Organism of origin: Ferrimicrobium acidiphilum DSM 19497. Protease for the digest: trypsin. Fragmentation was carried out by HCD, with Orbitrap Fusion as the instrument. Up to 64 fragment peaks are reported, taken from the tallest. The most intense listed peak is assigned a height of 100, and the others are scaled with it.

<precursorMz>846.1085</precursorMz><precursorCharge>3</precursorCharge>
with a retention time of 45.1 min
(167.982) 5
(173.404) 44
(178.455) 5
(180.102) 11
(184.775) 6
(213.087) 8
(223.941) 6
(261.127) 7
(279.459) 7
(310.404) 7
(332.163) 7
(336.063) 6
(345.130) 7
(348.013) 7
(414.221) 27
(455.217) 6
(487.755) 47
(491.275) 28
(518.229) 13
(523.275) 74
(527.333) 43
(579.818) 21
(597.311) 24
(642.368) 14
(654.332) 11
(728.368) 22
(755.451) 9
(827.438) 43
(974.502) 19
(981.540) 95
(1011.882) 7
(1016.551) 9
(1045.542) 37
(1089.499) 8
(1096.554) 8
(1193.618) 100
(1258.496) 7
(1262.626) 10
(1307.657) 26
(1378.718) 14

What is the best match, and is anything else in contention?
LM[Oxidation]AADPIVFALANPDPEIDPALAR
ID confidence: 99%
Could also be: none in contention

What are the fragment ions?
527.333 = y5+ | 642.368 = y6+ | 755.451 = y7+ | 981.540 = y9+ | 491.275 = y9++ | 1096.554 = y10+ | 1193.618 = y11+ | 597.311 = y11++ | 1307.657 = y12+ | 654.332 = y12++ | 1378.718 = y13+ | 261.127 = b2+ | 332.163 = b3+ | 518.229 = b5+ | 728.368 = b7+ | 827.438 = b8+ | 974.502 = b9+ | 1045.542 = b10+ | 213.087 = int(DP) | 455.217 = int(DPEI)

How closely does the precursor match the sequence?
Since the calculated m/z is 846.1087, the error works out to -0.3 ppm.